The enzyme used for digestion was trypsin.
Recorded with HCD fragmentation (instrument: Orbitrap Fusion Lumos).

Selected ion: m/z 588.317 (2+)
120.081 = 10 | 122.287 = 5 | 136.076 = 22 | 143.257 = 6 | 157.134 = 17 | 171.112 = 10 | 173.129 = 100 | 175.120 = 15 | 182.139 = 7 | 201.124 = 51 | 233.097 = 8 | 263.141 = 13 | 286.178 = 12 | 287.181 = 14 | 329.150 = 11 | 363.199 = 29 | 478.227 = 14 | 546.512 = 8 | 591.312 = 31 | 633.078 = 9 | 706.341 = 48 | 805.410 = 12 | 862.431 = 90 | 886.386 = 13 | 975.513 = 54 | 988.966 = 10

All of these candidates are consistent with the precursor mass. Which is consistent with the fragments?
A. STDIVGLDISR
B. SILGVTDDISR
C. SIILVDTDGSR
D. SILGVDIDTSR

D - SILGVDIDTSR. Match counts for b and y ions: 1 for A, 6 for B, 4 for C and 9 for D.

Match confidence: 99%
Explained peaks: 171.112 internal-LG | 173.129 a2+ | 175.120 y1+ | 201.124 b2+ | 363.199 y3+ | 478.227 y4+ | 591.312 y5+ | 706.341 y6+ | 805.410 y7+ | 862.431 y8+ | 975.513 y9+